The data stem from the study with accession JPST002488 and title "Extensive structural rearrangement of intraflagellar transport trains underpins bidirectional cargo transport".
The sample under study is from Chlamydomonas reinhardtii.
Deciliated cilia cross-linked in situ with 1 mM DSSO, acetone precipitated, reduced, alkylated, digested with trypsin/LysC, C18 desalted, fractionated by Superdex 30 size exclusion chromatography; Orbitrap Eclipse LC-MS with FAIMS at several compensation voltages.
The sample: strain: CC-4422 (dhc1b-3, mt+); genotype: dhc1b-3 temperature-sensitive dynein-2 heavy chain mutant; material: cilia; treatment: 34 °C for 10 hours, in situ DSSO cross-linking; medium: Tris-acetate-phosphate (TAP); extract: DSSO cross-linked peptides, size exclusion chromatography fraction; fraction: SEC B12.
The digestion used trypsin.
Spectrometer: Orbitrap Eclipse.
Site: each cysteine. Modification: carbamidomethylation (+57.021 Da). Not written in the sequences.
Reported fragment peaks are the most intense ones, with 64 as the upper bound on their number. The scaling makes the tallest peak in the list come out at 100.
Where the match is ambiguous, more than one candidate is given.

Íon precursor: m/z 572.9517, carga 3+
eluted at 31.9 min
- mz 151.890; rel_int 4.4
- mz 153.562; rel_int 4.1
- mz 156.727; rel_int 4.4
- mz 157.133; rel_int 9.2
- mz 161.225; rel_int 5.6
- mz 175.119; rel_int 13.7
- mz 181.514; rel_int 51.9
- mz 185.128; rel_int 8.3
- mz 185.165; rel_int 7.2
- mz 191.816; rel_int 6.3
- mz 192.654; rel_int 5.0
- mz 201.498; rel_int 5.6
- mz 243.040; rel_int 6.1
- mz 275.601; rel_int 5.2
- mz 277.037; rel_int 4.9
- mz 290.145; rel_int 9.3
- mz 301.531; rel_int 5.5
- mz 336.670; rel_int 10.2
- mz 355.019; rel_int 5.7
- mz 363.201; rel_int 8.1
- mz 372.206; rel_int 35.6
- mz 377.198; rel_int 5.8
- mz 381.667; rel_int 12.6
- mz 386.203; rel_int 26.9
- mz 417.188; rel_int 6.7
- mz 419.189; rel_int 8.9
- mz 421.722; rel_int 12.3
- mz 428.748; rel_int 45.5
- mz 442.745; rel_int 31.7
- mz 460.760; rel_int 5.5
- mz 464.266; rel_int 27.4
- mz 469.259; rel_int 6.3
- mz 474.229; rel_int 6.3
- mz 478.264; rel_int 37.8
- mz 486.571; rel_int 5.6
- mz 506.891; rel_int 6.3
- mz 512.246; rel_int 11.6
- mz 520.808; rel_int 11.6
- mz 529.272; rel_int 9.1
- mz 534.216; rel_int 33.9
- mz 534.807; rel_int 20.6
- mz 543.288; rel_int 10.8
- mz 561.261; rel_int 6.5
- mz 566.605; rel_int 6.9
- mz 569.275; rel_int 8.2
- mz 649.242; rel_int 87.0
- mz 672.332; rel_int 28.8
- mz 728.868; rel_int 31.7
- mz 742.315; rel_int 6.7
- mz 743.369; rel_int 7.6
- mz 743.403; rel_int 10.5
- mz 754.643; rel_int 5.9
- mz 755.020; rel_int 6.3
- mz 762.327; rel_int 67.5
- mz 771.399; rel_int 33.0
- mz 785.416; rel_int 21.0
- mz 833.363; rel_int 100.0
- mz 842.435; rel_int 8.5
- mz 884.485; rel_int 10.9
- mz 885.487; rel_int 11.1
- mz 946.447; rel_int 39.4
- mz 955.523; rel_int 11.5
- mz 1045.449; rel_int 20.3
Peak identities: 175.119: y1; 290.145: y2; 419.189: y3; 534.216: y4; 649.242: y5; 762.327: y6; 381.667: y6++; 833.363: y7; 417.188: y7++; 946.447: y8; 543.288: b4; 672.332: b5; 336.670: b5++; 771.399: b6; 386.203: b6++; 884.485: b7; 442.745: b7++; 955.523: b8; 478.264: b8++; 534.807: b9++; 377.198: b6-H2O++; 469.259: b8-H2O++; 743.403: a6; 157.133: internal LA-CO; 185.128: internal LA; 885.487: b7 isotope
Sequence: RKEEEVLALDDEDR (almost certain)
Formula: C70H117N21O29; Theoretical neutral mass: 1715.8326 Da; Precursor error: +0.4 ppm; Matched intensity: 60%; Backbone bonds with an ion: 10 of 13; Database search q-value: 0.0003; Taxon: Chlamydomonas reinhardtii